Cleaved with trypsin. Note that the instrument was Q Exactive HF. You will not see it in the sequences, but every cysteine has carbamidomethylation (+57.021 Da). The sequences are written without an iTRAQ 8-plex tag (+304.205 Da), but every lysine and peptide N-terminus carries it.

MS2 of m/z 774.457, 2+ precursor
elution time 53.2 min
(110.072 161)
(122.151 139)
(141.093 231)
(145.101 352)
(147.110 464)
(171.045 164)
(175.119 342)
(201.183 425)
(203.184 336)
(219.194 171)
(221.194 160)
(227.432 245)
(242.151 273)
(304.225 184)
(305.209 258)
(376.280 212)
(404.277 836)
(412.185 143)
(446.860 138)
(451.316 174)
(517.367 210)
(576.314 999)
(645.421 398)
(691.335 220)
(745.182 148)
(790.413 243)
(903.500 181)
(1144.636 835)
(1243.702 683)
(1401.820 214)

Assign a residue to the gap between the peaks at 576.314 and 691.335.
The interval measures 115.021 and matches aspartate (D), residue mass 115.027.

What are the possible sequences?
VLQIVDNTVSR
Estimated confidence: 0.99
Alternative assignments: none close

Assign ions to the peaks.
175.119 [y1], 242.151 [internal-LQ], 376.280 [a1], 404.277 [b1], 517.367 [b2], 576.314 [y5], 645.421 [b3], 691.335 [y6], 790.413 [y7], 903.500 [y8], 1144.636 [y10]

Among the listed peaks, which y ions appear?
y1, y5, y6, y7, y8 and y10.

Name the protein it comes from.
Zinc finger E-box-binding homeobox 2 (A0A8C2N6Z7), residues 463 to 473; number of other genes with the same peptide: 7.

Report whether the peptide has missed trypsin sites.
None.